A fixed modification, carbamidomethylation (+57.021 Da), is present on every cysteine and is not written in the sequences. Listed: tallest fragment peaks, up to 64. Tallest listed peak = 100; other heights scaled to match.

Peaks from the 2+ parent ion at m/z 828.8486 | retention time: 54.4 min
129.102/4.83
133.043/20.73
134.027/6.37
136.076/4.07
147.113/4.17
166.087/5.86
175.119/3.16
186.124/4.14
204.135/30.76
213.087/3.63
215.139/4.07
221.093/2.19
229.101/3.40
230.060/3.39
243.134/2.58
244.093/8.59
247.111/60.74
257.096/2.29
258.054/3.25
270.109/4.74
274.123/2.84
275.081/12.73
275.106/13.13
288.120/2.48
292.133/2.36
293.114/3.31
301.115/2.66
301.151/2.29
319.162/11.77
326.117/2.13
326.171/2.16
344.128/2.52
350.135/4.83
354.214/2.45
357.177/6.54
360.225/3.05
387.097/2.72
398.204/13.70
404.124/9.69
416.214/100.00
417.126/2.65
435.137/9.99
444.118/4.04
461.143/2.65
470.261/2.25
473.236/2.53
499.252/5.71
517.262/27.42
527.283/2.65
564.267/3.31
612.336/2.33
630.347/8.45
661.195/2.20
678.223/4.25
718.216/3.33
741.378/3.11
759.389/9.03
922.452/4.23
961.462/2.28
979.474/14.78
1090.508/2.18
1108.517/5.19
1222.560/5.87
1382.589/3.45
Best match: CLCN[+0.9840]EGYELTPDGK
Confidence in the match: 99%
Organism: Homo sapiens | Measured neutral mass: 1655.683 Da | Residues whose order the peaks leave open: C1-L2, C3-N4
Peak assignments: {"y(1)": 147.113, "y(2)": 204.135, "y(3)": 319.162, "y(4)": 416.214, "y(5)": 517.262, "y(6)": 630.347, "y(7)": 759.389, "y(8)": 922.452, "y(9)": 979.474, "y(10)": 1108.517, "b(2)": 274.123, "b(5)": 678.223, "y(1)-H2O": 129.102, "y(2)-H2O": 186.124, "y(3)-H2O": 301.151, "y(4)-H2O": 398.204, "y(5)-H2O": 499.252, "y(6)-H2O": 612.336, "y(7)-H2O": 741.378, "y(9)-H2O": 961.462, "y(10)-H2O": 1090.508, "b(5)-NH3": 661.195, "b(6)-NH3": 718.216, "a(1)": 133.043, "int. PD": 213.087, "int. LT": 215.139, "int. GY": 221.093, "int. EL": 243.134, "int. PDG": 270.109, "int. YE": 293.114, "int. EGY": 350.135, "immonium Y": 136.076}

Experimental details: The sample material stems from Homo sapiens. The protease used was trypsin. Fragment ions were generated by HCD.